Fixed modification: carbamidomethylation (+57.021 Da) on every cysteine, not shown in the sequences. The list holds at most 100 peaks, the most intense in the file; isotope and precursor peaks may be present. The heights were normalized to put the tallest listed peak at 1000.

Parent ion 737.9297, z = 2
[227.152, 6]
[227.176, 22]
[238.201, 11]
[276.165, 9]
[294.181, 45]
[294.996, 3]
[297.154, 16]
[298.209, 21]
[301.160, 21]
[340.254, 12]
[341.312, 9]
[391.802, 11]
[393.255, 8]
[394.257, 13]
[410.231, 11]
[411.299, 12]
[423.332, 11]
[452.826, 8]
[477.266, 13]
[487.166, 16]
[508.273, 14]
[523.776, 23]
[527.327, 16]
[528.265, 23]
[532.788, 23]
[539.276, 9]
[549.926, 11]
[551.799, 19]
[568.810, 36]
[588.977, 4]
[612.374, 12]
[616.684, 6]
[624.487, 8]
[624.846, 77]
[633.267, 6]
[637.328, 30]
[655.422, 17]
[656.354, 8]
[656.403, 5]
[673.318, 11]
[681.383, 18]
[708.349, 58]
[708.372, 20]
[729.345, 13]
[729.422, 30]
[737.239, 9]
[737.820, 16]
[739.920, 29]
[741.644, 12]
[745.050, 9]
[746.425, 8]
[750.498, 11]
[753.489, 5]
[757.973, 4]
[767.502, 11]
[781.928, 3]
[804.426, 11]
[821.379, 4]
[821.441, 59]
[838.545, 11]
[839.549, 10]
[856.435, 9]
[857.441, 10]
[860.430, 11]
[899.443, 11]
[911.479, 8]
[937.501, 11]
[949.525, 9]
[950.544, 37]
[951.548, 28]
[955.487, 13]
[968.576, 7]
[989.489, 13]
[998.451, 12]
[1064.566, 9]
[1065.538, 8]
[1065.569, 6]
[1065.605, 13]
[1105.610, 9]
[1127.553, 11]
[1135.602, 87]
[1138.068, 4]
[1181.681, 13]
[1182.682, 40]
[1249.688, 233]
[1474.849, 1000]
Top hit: LIIADKLAEDVFK - very high, 99%
Mods: none
Formula: C69H115N15O20
Precursor error: +0.4 ppm
Bond coverage: 11 of 12
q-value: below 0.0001
Protein match: Isoleucine--tRNA ligase (ileS, Q9AAA5)
Order not shown by the fragments: F12-K13
Ions assigned:
- 227.176: b2
- 294.181: y2
- 340.254: b3
- 393.255: y3
- 411.299: b4
- 508.273: y4
- 523.776: y9-H2O^2+
- 532.788: y9^2+
- 624.846: y11^2+
- 637.328: y5
- 656.354: b12-NH3^2+
- 681.383: y12^2+
- 708.349: y6
- 729.422: precursor-NH3^2+
- 767.502: b7
- 804.426: y7-NH3
- 821.441: y7
- 838.545: b8
- 839.549: b8 iso1
- 949.525: y8
- 950.544: b9-NH3
- 951.548: b9-NH3 iso1
- 1064.566: y9
- 1065.569: y9 iso1
- 1135.602: y10
- 1181.681: b11
- 1474.849: precursor

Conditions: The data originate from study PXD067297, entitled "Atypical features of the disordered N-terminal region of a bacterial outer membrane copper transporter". The material is from Caulobacter vibrioides NA1000. Sample details: strain: NA1000; medium: PYE. Digestion of the proteins employed trypsin. Source instrument: timsTOF Pro.